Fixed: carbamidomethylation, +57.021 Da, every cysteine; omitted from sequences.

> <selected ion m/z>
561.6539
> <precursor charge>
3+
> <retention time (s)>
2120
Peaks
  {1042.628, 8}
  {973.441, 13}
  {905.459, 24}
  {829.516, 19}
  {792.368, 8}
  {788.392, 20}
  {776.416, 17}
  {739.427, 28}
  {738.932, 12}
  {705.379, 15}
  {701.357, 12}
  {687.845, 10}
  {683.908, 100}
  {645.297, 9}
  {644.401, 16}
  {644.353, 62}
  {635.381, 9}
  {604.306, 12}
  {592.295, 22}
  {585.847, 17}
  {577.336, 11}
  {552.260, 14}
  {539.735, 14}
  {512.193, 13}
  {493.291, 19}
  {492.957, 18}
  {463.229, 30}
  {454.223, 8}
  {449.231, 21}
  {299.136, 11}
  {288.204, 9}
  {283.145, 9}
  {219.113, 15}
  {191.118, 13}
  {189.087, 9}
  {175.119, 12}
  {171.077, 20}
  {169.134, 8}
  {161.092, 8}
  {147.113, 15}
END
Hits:
1. STQPVQNVGKPSSIIK (very high, 99%)
Chemical formula: C73H127N21O24; Calculated mass: 1681.9363 Da; From protein: E3 ubiquitin-protein ligase RBBP6 (Rbbp6, A0A9J7FVJ3); Position in protein: 1335-1350
Peak assignments: 147.113: y1 | 644.401: y6 | 829.516: y8 | 1042.628: y10 | 585.847: y11++ | 635.381: y12++ | 683.908: y13++ | 189.087: b2 | 577.336: y11-NH3++ | 738.932: y14-H2O++ | 739.427: y14-NH3++ | 171.077: b2-H2O | 299.136: b3-H2O | 161.092: a2

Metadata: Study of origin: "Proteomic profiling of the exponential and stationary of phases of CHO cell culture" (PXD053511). The sample was sourced from Cricetulus griseus. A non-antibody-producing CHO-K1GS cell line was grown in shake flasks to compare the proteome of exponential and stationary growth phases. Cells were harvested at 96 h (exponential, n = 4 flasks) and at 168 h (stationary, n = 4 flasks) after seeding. Sample conditions: strain: CHO-K1GS (non-antibody producing); material: cell pellet; medium: CD FortiCHO with 4 mM L-glutamine; treatment: cycloheximide before harvest; dose: 100 µg/ml for 5 min; time: 96 h (exponential phase). Enzyme: trypsin. Peptides were fragmented with HCD and the spectra were recorded on Orbitrap Eclipse.